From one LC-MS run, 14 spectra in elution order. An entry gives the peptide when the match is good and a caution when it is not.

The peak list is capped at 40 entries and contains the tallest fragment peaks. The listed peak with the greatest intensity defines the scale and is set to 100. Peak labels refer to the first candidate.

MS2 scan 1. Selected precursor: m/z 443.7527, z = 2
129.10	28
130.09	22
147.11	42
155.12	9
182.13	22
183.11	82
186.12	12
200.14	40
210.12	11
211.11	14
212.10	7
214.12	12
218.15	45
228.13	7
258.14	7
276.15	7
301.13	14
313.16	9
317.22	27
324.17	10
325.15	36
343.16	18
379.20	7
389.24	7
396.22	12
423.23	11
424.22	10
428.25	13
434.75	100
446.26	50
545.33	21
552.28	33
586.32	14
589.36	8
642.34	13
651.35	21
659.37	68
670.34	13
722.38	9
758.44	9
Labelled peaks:
* 147.11 = y1 +K
* 218.15 = y2 +A
* 317.22 = y3 +V
* 446.26 = y4 +E
* 545.33 = y5 +V
* 659.37 = y6 +N
* 758.44 = y7 +V
* 228.13 = b2 +QV
* 129.10 = y1-H2O
* 130.09 = y1-NH3
* 428.25 = y4-H2O
* 642.34 = y6-NH3
* 210.12 = b2-H2O
* 211.11 = b2-NH3
* 324.17 = b3-H2O
* 325.15 = b3-NH3
* 423.23 = b4-H2O
* 424.22 = b4-NH3
* 552.28 = b5-H2O
* 651.35 = b6-H2O
* 722.38 = b7-H2O
* 200.14 = a2
* 434.75 = precursor-H2O 2+
* 186.12 = internal-VN-CO
* 214.12 = internal-VN
* 343.16 = internal-NVE
Peptide matches:
1) QVNVEVAK (prob. 90%)
Cleavages seen: 7 of 7

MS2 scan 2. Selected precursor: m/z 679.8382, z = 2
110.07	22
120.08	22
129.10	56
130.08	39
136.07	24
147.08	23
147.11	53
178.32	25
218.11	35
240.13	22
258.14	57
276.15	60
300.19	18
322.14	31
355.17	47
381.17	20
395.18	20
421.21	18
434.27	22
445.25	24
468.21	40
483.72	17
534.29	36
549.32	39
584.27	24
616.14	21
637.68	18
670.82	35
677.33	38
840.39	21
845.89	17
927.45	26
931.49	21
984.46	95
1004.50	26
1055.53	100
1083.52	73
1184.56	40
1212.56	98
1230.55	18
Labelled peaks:
* 147.11 = y1 +K
* 276.15 = y2 +E
* 1004.50 = y10
* 355.17 = b3 +[Gln->pyro-Glu]-QSR
* 677.33 = b7
* 840.39 = b8 +Y
* 927.45 = b9 +S
* 984.46 = b10 +G
* 1083.52 = b11 +V
* 1212.56 = b12 +E
* 129.10 = y1-H2O
* 130.08 = y1-NH3
* 258.14 = y2-H2O
* 483.72 = b10-H2O 2+
* 1055.53 = a11
* 1184.56 = a12
* 670.82 = precursor-H2O 2+
* 322.14 = internal-AYS
* 136.07 = Y immonium
Peptide matches:
1) [Gln->pyro-Glu]-QSRPPGAYSGVEK (prob. 95%)
Cleavages seen: 7 of 12
Protein's organism: Rhodotorula toruloides

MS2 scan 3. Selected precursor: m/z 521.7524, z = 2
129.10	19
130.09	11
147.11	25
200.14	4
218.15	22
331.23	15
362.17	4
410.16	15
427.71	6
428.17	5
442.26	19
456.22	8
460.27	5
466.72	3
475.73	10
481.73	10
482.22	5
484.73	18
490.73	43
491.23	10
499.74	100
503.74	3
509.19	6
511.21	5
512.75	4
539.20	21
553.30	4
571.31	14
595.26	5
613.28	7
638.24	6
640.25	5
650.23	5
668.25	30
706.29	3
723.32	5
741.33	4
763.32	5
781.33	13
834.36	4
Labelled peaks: no assignments
Peptide matches: no confident match

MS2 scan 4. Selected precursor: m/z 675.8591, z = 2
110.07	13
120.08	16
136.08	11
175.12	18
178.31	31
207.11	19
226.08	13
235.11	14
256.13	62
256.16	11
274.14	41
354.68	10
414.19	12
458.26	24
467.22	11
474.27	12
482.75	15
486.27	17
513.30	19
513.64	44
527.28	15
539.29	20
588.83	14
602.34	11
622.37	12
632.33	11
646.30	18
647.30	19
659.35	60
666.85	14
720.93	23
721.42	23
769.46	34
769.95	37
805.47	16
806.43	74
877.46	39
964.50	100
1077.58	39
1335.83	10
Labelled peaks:
* 474.27 = y5
* 602.34 = y7 +GA
* 659.35 = y8 +G
* 806.43 = y9 +F
* 877.46 = y10 +A
* 964.50 = y11 +S
* 482.75 = y11 2+
* 1077.58 = y12 +L
* 539.29 = y12 2+
* 588.83 = y13 2+ +V
* 274.14 = b3 +SSV
* 256.13 = b3-H2O
* 527.28 = b6-H2O
* 666.85 = precursor-H2O 2+
* 120.08 = F immonium
Peptide matches:
1) SSVLSAFGGAGGGRK (prob. 90%)
2) SSVLSAFGGGGAGRK (prob. 10%)
The evidence is split between these peptides.
Cleavages seen: 8 of 14
Protein's organism: Rhodotorula toruloides

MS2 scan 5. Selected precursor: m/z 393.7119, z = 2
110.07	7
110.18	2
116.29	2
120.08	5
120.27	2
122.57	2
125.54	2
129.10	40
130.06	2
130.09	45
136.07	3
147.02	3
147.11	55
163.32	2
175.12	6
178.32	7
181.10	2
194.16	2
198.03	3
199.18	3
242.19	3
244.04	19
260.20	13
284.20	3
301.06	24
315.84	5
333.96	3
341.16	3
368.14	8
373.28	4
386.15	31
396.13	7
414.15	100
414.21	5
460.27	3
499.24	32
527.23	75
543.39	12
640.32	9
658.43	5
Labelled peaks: no assignments
Peptide matches: no peptide assigned

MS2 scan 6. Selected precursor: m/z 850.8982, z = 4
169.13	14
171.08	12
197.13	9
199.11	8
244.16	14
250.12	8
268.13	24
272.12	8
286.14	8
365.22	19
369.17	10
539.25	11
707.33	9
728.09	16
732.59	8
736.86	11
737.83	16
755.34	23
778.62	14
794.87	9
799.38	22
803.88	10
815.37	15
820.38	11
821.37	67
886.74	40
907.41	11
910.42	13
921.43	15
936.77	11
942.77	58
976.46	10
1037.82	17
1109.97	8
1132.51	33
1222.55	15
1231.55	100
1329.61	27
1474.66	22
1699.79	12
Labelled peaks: no assignments
Peptide matches: none found

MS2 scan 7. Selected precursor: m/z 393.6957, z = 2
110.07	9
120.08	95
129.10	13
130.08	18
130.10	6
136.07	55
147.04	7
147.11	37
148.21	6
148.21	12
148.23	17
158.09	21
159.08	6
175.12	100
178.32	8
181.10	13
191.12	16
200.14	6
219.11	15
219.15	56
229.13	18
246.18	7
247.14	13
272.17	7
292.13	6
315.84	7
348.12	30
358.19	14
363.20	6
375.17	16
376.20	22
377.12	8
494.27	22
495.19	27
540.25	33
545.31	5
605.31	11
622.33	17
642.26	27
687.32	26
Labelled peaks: no assignments
Peptide matches: not identified

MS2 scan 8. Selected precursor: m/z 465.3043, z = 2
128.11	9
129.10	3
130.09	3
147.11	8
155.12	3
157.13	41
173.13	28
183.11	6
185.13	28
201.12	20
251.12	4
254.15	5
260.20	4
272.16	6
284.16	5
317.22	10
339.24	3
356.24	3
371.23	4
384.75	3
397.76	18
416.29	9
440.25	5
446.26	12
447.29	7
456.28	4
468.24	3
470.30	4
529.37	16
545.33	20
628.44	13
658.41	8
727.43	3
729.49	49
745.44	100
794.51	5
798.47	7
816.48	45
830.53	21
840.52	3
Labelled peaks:
* 147.11 = y1 +K
* 260.20 = y2 +I
* 416.29 = y4 +GV
* 529.37 = y5 +I
* 628.44 = y6 +V
* 729.49 = y7 +T
* 830.53 = y8 +T
* 201.12 = b2 +VT
* 129.10 = y1-H2O
* 130.09 = y1-NH3
* 356.24 = y7-H2O 2+
* 183.11 = b2-H2O
* 284.16 = b3-H2O
* 173.13 = a2
* 371.23 = internal-TVIG
Peptide matches:
1) VTTVIGVIK (prob. 99%)
Cleavages seen: 7 of 8
Protein's organism: Rhodotorula toruloides

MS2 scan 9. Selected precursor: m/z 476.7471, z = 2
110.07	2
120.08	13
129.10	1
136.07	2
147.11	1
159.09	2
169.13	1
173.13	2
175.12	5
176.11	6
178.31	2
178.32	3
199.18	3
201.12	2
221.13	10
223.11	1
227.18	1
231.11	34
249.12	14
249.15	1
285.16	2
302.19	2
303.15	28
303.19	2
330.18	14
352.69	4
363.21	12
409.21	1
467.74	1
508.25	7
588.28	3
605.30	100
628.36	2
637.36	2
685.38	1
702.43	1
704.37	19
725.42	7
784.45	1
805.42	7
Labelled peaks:
* 175.12 = y1 +R
* 508.25 = y4 +GFE
* 605.30 = y5 +P
* 303.15 = y5 2+
* 704.37 = y6 +V
* 352.69 = y6 2+
* 805.42 = y7 +T
* 249.12 = b2 +FT
* 588.28 = y5-NH3
* 231.11 = b2-H2O
* 330.18 = b3-H2O
* 221.13 = a2
* 467.74 = precursor-H2O 2+
* 173.13 = internal-TV-CO
* 201.12 = internal-TV
* 120.08 = F immonium
Peptide matches:
1) FTVPGFER (prob. 90%)
Cleavages seen: 5 of 7

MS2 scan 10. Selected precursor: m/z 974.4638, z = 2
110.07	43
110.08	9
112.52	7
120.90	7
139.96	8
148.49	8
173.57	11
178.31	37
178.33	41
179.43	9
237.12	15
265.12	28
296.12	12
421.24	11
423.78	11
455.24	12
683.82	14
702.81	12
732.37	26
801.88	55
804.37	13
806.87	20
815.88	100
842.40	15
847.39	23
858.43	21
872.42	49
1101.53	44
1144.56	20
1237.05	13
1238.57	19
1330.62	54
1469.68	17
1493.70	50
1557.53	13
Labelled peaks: no assignments
Peptide matches: unassigned

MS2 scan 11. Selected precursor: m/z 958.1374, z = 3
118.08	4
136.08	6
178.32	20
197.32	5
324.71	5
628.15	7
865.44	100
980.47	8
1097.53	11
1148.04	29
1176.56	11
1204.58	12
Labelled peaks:
* 865.44 = y16 2+
* 980.47 = y18 2+ +DD
* 1097.53 = y20 2+ +SF
* 1148.04 = y21 2+ +T
* 1204.58 = y22 2+ +L
* 136.08 = Y immonium
Peptide matches:
1) VTYTLTSFDDPPTSHQYTVSASSLVR (prob. 60%)

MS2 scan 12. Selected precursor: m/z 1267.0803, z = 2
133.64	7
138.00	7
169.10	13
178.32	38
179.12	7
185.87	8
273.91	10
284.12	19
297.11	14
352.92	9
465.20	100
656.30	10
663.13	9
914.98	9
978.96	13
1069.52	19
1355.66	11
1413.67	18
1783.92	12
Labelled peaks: no assignments
Peptide matches: not identified

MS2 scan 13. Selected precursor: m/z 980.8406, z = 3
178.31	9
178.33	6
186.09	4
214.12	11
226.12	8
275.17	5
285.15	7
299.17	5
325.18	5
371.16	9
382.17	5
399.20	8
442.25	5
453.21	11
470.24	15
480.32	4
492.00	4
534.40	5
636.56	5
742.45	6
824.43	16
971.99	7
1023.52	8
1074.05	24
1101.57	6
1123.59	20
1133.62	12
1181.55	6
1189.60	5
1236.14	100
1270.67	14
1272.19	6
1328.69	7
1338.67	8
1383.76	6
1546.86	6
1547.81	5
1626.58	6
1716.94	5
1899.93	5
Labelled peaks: no assignments
Peptide matches: unknown

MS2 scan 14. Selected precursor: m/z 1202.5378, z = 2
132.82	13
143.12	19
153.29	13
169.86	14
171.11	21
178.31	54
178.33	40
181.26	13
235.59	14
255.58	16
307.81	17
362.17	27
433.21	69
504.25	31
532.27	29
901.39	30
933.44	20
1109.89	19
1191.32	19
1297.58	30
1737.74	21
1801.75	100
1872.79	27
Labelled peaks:
* 933.44 = y7
* 1297.58 = y10 +SYN
* 1801.75 = y14
* 901.39 = y14 2+
* 1872.79 = y15 +A
* 171.11 = b2 +AV
* 433.21 = b4 +FD
* 532.27 = b5 +V
* 143.12 = a2
* 362.17 = internal-VFD
Peptide matches:
1) AVFDVAPDYESYNFTM[Oxidation]LDYK (prob. 90%)
Cleavages seen: 6 of 19

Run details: The study covers Yarrowia lipolytica and Rhodotorula toruloides. Sample conditions: strain: IFO0880; material: cells; method: label-free data-dependent acquisition, Orbitrap Fusion Lumos. Digestion of the proteins employed trypsin. Fragmentation technique: HCD.